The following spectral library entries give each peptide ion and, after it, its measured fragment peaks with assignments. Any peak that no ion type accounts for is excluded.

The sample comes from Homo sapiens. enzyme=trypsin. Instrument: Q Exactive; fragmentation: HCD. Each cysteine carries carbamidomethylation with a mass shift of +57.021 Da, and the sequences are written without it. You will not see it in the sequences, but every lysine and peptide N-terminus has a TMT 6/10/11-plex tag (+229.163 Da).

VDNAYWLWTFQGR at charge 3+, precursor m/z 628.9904
120.081 7 F immonium
136.076 32 Y immonium
158.092 7 y1-17
159.091 100 W immonium
175.119 10 y1
221.128 5 int. TF-28
230.170 10 cleaved tag
232.140 5 y2
249.123 2 int. TF
260.139 2 int. WT-28
270.123 3 int. WT-18
272.175 7 int. WL-28
276.134 6 int. FQ
288.134 4 int. WT
300.171 4 int. WL
301.244 5 a1
329.238 9 b1
343.172 6 y3-17
350.150 2 int. YW
360.198 7 y3
401.217 2 int. LWT
444.265 23 b2
490.244 5 y4-17
507.267 15 y4
530.312 5 a3
558.308 40 b3
608.315 29 y5
764.413 25 a5
776.383 4 y6-18
777.372 5 y6-17
792.408 63 b5
794.393 44 y6
907.476 15 y7
950.494 7 a6
978.488 14 b6
1091.568 4 b7
1093.559 6 y8
Est. probability: 0.99

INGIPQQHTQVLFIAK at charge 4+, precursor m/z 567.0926
120.081 32 F immonium
221.103 4 int. HT-18
226.119 4 int. PQ
230.113 3 int. TQ
230.170 23 cleaved tag
239.114 3 int. HT
315.259 4 a1
343.254 7 b1
349.162 3 int. QHT-18
354.177 7 int. PQQ
367.173 3 int. QHT
376.276 45 y1
430.286 4 y2-17
447.313 100 y2
457.297 8 b2
486.323 3 a3
514.319 34 b3
559.319 12 b8^2
560.397 29 y3
599.408 15 a4
600.838 16 b9-18^2
609.844 22 b9^2
627.403 49 b4
664.867 21 b10-18^2
673.873 33 b10^2
707.465 17 y4
714.401 5 b11-18^2
720.343 7 int. PQQHTQ
723.407 25 b11^2
779.948 6 b12^2
852.515 9 b6
980.573 17 b7
Est. probability: 0.99

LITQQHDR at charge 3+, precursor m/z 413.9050
158.092 10 y1-17
175.119 46 y1
212.103 5 int. TQ-18
214.106 8 y3^2
230.114 3 int. TQ
230.170 66 cleaved tag
253.093 7 int. HD
273.119 3 y2-17
290.145 26 y2
315.259 27 a1
343.254 100 b1
410.179 6 y3-17
427.205 29 y3
428.343 12 a2
456.337 60 b2
537.254 3 y4-18
538.237 15 y4-17
539.375 17 b3-18
555.263 14 y4
557.385 20 b3
665.312 3 y5-18
666.296 14 y5-17
685.441 9 b4
767.347 2 y6-17
Est. probability: 0.99

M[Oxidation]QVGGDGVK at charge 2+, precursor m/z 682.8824
230.170 27 cleaved tag
376.276 14 y1
377.206 3 b1
441.265 14 b2-64
475.344 1 y2
505.266 3 b2
532.365 28 y3
540.336 7 b3-64
597.354 3 b4-64
647.391 1 y4
650.885 100 precursor-64^2
704.413 3 y5
761.436 15 y6
769.404 15 b6-64
826.424 4 b7-64
860.502 5 y7
925.491 3 b8-64
971.539 2 y8-17
988.564 5 y8
Est. probability: 0.99

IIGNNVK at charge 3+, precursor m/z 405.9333
172.072 1 int. GN
230.170 47 cleaved tag
315.260 22 a1
343.255 55 b1
359.249 3 y1-17
376.276 100 y1
428.344 3 a2
456.339 22 b2
475.345 8 y2
513.361 19 b3
572.361 5 y3-17
589.387 1 y3
599.409 7 a4
627.404 23 b4
713.452 8 a5
724.421 7 b5-17
741.447 16 b5
Est. probability: 0.99

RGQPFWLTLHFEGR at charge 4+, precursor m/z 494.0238
120.081 18 F immonium
158.092 19 y1-17
159.092 64 W immonium
175.119 21 y1
215.114 14 y2-17
230.170 62 cleaved tag
232.140 39 y2
249.123 10 int. FE-28
251.150 15 int. LH
257.140 15 int. HF-28
277.118 9 int. FE
285.134 21 int. HF
286.179 12 b3^2
323.159 36 y5^2
334.706 16 b4^2
352.198 7 int. TLH
361.183 33 y3
408.240 83 b5^2
426.267 7 b2-17
443.293 11 b2
491.225 9 y4-17
501.280 100 b6^2
508.252 100 y4
554.325 20 b3-17
557.821 46 b7^2
599.341 47 b8-18^2
608.346 25 b8^2
645.311 46 y5
758.395 12 y6
787.481 17 a5
798.448 13 b5-17
815.475 36 b5
859.441 10 y7
973.552 10 a6
1001.547 15 b6
Est. probability: 0.99